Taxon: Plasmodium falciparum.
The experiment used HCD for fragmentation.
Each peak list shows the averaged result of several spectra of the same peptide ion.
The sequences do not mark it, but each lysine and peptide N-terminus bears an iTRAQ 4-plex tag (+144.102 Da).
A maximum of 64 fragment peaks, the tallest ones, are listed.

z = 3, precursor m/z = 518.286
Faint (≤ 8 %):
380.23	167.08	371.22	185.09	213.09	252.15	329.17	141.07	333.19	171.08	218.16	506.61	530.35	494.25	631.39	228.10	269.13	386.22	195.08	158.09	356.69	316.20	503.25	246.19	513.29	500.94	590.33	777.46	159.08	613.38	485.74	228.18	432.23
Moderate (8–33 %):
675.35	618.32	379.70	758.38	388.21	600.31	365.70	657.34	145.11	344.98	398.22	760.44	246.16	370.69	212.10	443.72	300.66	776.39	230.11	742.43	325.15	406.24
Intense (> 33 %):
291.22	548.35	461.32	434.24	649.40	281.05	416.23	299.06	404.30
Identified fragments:
y1 +K	291.22
y2 +L	404.30
y3 +G	461.32
y4 +S	548.35
y5 +T	649.40
y6 +Q	777.46
b1 +T	246.16
b2 +S	333.19
b3 +T	434.24
b5 +PS	618.32
b6 +G	675.35
b7 +T	776.39
y4-H2O	530.35
y5-H2O	631.39
y5-H2O++	316.20
y6-NH3	760.44
y6-H2O++	380.23
b3-H2O	416.23
b4-H2O	513.29
b5-H2O	600.31
b6-H2O	657.34
b7-H2O	758.38
a1	218.16
a3	406.24
a5	590.33
int GT-H2O	141.07
int GT	159.08
int PS-H2O	167.08
int PS	185.09
int TQ-H2O	212.10
int TQ	230.11
intact tag	145.11
First choice: TSTPSGTQTSGLK
Probability correct: 0.99
PTMs: only the fixed ones
Share of listed intensity explained: 69%
Residues whose order the peaks leave open: P4-S5